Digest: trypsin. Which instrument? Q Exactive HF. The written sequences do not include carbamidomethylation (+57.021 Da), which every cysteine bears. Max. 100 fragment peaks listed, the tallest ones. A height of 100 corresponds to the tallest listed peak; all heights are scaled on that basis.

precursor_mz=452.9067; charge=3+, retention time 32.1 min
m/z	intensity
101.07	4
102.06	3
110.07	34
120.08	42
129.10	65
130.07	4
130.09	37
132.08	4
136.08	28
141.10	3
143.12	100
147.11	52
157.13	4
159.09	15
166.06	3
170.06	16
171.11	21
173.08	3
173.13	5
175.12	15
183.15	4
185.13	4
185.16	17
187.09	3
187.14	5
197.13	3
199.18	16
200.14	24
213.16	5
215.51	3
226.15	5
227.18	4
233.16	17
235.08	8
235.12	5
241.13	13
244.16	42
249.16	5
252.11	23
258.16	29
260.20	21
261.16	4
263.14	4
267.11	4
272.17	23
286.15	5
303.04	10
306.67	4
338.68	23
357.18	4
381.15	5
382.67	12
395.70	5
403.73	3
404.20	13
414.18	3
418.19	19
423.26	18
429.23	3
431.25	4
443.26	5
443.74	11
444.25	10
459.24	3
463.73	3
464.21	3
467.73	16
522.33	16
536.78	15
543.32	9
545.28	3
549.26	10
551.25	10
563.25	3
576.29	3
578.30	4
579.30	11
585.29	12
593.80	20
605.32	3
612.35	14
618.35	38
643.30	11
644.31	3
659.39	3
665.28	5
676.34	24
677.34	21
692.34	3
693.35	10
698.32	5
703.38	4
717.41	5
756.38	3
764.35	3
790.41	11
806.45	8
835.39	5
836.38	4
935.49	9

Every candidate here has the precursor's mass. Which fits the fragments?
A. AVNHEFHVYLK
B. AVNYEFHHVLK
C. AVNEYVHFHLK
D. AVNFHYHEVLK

Answer: A
The b and y ions that match come to 17 for A, 6 for B, 7 for C and 6 for D.

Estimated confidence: very strong
What each peak is: 143.12 -> a2, 129.10 -> y1-H2O, 147.11 -> y1, 120.08 -> imm(F), 130.09 -> y1-NH3, 110.07 -> imm(H), 136.08 -> imm(Y), 252.11 -> int(NH), 260.20 -> y2, 171.11 -> b2, 593.80 -> y9 2+, 418.19 -> b7 2+, 423.26 -> y3, 467.73 -> b8 2+, 522.33 -> y4, 536.78 -> y8 2+, 404.20 -> b4-H2O, 585.29 -> y9-NH3 2+, 551.25 -> b5, 549.26 -> b9 2+, 935.49 -> y7, 806.45 -> y6, 835.39 -> b7, 381.15 -> int(NHE), 698.32 -> b6, 267.11 -> int(HE), 263.14 -> int(VY), 659.39 -> y5, 403.73 -> y6 2+, 102.06 -> imm(E), 429.23 -> y10 3+, 459.24 -> y7-H2O 2+, 414.18 -> int(HEF)